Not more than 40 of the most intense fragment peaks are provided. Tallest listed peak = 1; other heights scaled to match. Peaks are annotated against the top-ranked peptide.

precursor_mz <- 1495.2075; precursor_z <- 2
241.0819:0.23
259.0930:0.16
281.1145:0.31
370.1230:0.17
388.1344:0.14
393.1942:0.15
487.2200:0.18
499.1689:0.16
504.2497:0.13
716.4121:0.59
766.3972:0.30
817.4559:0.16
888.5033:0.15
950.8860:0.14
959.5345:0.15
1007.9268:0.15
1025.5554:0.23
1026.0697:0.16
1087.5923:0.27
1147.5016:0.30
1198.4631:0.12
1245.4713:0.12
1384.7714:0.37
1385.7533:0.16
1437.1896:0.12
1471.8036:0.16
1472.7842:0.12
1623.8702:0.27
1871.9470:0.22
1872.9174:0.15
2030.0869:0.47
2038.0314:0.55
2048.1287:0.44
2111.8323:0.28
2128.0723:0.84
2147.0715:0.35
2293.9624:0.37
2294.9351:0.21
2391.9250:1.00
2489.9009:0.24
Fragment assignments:
b2-NH3: 241.0819
y3: 393.1942
b4-NH3: 487.2200
b4: 504.2497
y6: 716.4121
y7: 817.4559
y8: 888.5033
y9: 959.5345
y11: 1087.5923
y14: 1384.7714
y15: 1471.8036
y19: 1871.9470
y21-H3PO4: 2038.0314
Interpretation: QEVFVYSPS[Phospho]PSSESPSLGAAATPIIMSR picked at isotope +1
Confidence: more likely than not
Other candidates: QEVFVYS[Phospho]PSPSSESPSLGAAATPIIMSR picked at isotope +1, less likely
Measured neutral mass: 2988.400 Da (M+1 peak)

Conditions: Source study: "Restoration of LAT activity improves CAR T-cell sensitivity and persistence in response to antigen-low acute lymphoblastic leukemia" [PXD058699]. The sample was taken from Homo sapiens. Digestion enzyme: trypsin. For these measurements the instrument was Q Exactive HF-X. Charge deconvolution was applied to those fragments whose charge was readable.